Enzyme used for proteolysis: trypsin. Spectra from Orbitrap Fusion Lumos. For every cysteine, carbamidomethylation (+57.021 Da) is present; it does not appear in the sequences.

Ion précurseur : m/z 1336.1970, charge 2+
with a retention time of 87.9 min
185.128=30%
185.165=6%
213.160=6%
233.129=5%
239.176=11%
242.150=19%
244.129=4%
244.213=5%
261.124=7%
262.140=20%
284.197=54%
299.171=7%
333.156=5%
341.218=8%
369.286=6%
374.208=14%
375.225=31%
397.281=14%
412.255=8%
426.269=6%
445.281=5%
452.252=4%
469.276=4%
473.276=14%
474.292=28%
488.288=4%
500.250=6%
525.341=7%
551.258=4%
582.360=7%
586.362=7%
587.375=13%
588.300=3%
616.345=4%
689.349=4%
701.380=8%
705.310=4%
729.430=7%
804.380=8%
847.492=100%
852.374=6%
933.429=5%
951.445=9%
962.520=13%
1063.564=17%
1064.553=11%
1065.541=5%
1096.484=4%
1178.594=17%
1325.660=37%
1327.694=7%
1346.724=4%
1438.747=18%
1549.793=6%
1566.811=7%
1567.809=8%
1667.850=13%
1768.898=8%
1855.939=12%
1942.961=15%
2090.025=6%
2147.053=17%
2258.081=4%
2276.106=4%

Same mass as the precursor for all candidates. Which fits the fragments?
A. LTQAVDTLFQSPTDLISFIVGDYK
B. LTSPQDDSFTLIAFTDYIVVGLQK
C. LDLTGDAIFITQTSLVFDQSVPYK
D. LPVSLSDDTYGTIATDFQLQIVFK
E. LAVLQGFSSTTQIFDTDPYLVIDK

E. b and y ion matches: 0 for A, 1 for B, 0 for C, 0 for D and 24 for E.

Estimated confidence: 0.99
Peaks accounted for: {"262.140": "y2+", "375.225": "y3+", "474.292": "y4+", "587.375": "y5+", "847.492": "y7+", "962.520": "y8+", "1063.564": "y9+", "1178.594": "y10+", "1325.660": "y11+", "1438.747": "y12+", "1566.811": "y13+", "1667.850": "y14+", "1768.898": "y15+", "1855.939": "y16+", "1942.961": "y17+", "2090.025": "y18+", "2147.053": "y19+", "185.128": "b2+", "284.197": "b3+", "397.281": "b4+", "525.341": "b5+", "582.360": "b6+", "729.430": "b7+", "1346.724": "b13+", "244.129": "y2-H2O+", "2258.081": "y20-NH3+", "369.286": "a4+", "1327.694": "prec-NH3++", "185.165": "internal VL-CO", "213.160": "internal VL", "233.129": "internal PY-CO", "242.150": "internal LQ", "261.124": "internal PY", "299.171": "internal LQG", "333.156": "internal QGF", "341.218": "internal VLQ", "374.208": "internal PYL", "412.255": "internal AVLQ", "473.276": "internal PYLV", "586.362": "internal PYLVI", "1567.809": "y13+ 13C"}